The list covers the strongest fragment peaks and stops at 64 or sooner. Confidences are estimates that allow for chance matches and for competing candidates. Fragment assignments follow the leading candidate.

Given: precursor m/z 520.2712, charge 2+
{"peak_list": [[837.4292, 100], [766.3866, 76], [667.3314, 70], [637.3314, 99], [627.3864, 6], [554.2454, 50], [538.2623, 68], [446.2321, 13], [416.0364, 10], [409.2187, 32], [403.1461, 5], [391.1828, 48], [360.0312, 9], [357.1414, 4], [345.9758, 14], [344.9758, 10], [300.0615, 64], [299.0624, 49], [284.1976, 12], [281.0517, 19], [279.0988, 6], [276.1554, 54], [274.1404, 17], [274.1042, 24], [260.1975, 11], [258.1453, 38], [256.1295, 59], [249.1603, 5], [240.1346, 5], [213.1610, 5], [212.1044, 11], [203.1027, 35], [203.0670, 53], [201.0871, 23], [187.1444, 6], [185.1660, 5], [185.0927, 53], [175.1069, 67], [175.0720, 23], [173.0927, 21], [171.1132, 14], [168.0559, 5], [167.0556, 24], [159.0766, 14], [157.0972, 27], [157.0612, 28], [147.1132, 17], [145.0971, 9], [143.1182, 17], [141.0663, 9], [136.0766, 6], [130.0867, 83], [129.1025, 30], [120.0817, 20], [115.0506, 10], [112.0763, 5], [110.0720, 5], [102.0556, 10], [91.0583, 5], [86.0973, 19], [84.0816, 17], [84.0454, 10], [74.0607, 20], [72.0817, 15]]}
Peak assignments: 837.4292 = y7, 130.0867 = y1-NH3, 667.3314 = y5, 175.1069 = a2, 256.1295 = b3-H2O, 276.1554 = y2, 185.0927 = b2-H2O, 554.2454 = y4, 391.1828 = y3, 258.1453 = y2-H2O, 203.1027 = b2, 129.1025 = y1-H2O, 173.0927 = TA internal, 74.0607 = a1, 86.0973 = immonium L/I, 143.1182 = AV-CO internal, 274.1404 = b3, 147.1132 = y1, 84.0816 = immonium K-NH3, 72.0817 = immonium V, 171.1132 = AV internal, 284.1976 = AVL internal, 84.0454 = immonium E-H2O, 102.0556 = immonium E, 145.0971 = TA-CO internal, 136.0766 = immonium Y, 279.0988 = YD internal, 185.1660 = VL-CO internal, 213.1610 = VL internal
Interpretation: TTAVLYDEK
Estimated confidence: 99%
Runners-up: none
Theoretical neutral mass: 1038.5233 Da
Error: +4.3 ppm
Share of listed intensity explained: 53%
Bonds covered: 7 of 8
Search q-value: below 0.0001
Precursor neutral mass: 1038.528 Da
Order not shown by the fragments: none

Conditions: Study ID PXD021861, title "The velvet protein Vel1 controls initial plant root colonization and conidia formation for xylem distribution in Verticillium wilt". Sample origin: Verticillium dahliae JR2. The sample: strain: JR2; material: mycelium; medium: potato dextrose medium; time: 72 h growth; extract: GFP-Trap affinity pull-down. The protein sample was treated with trypsin for digestion. MS instrument: Q Exactive HF. Fragment m/z values are singly charged equivalents where a charge could be assigned, and as recorded otherwise.